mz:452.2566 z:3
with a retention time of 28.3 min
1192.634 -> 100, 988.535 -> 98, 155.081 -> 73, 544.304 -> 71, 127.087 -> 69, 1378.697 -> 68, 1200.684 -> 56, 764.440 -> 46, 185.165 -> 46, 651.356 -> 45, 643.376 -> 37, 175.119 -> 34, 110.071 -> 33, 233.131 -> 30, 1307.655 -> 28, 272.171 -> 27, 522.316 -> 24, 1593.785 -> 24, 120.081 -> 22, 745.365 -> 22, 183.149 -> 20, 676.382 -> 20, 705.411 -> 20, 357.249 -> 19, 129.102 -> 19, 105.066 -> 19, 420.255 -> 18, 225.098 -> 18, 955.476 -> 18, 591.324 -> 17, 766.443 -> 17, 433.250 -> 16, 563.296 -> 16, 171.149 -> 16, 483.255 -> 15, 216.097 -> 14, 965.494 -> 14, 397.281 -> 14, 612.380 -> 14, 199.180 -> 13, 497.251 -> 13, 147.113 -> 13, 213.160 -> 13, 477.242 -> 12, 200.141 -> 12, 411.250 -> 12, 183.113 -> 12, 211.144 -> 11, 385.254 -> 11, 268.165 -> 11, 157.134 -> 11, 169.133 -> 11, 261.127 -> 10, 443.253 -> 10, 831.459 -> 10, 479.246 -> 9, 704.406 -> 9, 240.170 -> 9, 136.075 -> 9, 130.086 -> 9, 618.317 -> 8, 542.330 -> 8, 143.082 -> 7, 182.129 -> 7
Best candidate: GPIVSHLEHLPR [almost certain]
Elemental formula: C61H99N19O16
Theoretical neutral mass: 1353.7517 Da
Precursor error: -2.8 ppm
Matched intensity: 50%
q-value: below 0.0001
Interpreted peaks: 110.071 is H immonium; 127.087 is a2; 155.081 is b2; 175.119 is y1; 183.149 is PI-CO internal; 185.165 is IV-CO internal; 211.144 is PI internal; 213.160 is IV internal; 225.098 is SH internal; 240.170 is a3; 268.165 is b3; 272.171 is y2; 385.254 is y3; 433.250 is y11 3+; 477.242 is EHLP internal; 522.316 is y4; 544.304 is y9 2+; 591.324 is b6; 651.356 is y5; 704.406 is b7; 764.440 is y6; 988.535 is y8; 1200.684 is y10

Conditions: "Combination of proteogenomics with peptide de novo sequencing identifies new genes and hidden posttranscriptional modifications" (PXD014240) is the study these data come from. Taxon: Sordaria macrospora. Sample details: strain: R19027 (wild type); genotype: wild type; genome: PRJNA391581; material: mycelium; time: 7 days; medium: BMM liquid medium; method: trypsin digestion, pH 8. Proteolysis was carried out with trypsin.